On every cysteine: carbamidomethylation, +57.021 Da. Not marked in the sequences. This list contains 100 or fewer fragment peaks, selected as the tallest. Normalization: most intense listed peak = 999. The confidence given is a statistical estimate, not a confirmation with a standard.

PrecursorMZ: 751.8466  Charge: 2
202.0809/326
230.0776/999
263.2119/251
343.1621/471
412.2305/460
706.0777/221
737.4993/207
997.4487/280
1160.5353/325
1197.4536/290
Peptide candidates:
1. NDIYEDNNIHQK	high, 90%
Mods: none | Monoisotopic mass: 1501.6797 Da | Precursor error: -0.7 ppm | Bond coverage: 3 of 11 | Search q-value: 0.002 | Residues the ladder does not order: N1-D2, Y4-I9, H10-K12
Peak labels: y(3) 412.2305, y(9) 1160.5353, b(2) 230.0776, b(3) 343.1621, a(2) 202.0809

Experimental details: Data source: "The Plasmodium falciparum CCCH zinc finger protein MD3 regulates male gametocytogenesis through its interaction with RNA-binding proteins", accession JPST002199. The sample: organism: Plasmodium falciparum. Enzymatic digestion was performed using trypsin. Fragmentation type: HCD.